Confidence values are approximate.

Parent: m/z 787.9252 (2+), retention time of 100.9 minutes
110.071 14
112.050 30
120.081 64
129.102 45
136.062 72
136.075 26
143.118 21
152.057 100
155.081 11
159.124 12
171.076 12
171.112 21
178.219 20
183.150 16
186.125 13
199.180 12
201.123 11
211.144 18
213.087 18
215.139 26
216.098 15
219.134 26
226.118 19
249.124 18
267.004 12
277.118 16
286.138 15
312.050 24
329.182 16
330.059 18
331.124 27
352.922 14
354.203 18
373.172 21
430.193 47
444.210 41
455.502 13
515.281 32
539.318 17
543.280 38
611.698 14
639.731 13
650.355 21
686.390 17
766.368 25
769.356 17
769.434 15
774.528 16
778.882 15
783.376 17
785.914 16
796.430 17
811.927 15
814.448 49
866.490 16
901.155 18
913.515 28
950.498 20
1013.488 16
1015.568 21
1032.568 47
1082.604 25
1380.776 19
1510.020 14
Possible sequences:
1. AVDSGIPLLTNFQVT (confidence 99%)
Elemental formula: C71H115N17O23 | Precursor error: +0.4 ppm | Intensity explained: 27% | Bond coverage: 7 of 14 | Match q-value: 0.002 | Protein: Carbamoyl-phosphate synthase [ammonia], mitochondrial (CPS1, P31327) | Measured neutral mass: 1573.836 Da | Stretches of unproven order: A1-V2, P7-L9, T10-Q13, V14-T15
Identified fragments: 120.081 [immonium F], 143.118 [a2], 171.112 [b2], 201.123 [y2-H2O], 219.134 [y2], 286.138 [b3], 329.182 [y3-H2O], 373.172 [b4], 430.193 [b5], 515.281 [a6], 539.318 [int(PLLTN)], 543.280 [b6], 686.390 [int(PLLTNF)], 866.490 [b9], 1032.568 [y9]

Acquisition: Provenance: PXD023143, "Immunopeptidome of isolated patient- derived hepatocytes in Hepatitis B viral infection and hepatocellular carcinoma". The analysed material came from Homo sapiens. Conditions of this sample: extract: HLA-I bound peptides (immunoprecipitation). No digest: the peptides were measured without adding a protease. Spectra were recorded on Orbitrap Fusion Lumos using HCD fragmentation.